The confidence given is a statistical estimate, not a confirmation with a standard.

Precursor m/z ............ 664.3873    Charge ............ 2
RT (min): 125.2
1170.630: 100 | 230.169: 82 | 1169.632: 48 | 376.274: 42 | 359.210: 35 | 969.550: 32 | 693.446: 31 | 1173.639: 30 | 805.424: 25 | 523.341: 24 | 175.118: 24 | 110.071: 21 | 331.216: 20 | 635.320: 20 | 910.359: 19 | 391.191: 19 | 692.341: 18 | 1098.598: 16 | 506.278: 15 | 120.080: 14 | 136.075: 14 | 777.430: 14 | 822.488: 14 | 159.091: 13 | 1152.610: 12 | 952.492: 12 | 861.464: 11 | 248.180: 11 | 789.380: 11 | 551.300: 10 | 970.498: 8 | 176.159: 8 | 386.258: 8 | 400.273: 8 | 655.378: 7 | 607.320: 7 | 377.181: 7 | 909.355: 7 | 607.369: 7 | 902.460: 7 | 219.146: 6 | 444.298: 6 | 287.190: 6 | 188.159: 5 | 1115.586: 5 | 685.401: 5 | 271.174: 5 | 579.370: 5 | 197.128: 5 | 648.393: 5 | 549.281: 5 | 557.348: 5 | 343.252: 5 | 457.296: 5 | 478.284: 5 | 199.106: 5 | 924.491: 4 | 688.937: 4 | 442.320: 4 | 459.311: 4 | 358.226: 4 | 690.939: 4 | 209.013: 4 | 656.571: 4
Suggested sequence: [+229.1629]-EFEGLFK[+229.1629]
ID confidence: very strong
Calculated monoisotopic mass: 1326.7589 Da | Precursor error: +0.8 ppm | Intensity explained: 45% | Bond coverage: 6 of 6 | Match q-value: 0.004
Assigned peaks: cleaved tag at 230.169; y1 at 376.274; b1 at 359.210; y6 at 969.550; y4 at 693.446; b5 at 805.424; y2 at 523.341; a1 at 331.216; b3 at 635.320; b4 at 692.341; b2 at 506.278; Imm-F at 120.080; a5 at 777.430; y5 at 822.488; b6 at 952.492; parent-H2O^2 at 655.378; a3 at 607.320; a2 at 478.284; a6 at 924.491

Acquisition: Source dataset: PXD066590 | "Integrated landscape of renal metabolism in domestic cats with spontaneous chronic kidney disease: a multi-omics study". Sample: Felis catus. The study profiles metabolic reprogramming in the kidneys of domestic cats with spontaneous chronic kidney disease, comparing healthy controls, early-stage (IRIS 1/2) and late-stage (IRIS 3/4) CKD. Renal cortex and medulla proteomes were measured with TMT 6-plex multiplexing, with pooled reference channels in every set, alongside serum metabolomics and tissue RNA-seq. Experimental condition: material: kidney cortex. Proteins were cut into peptides with trypsin. Measurements were performed with Orbitrap Fusion Lumos as the instrument.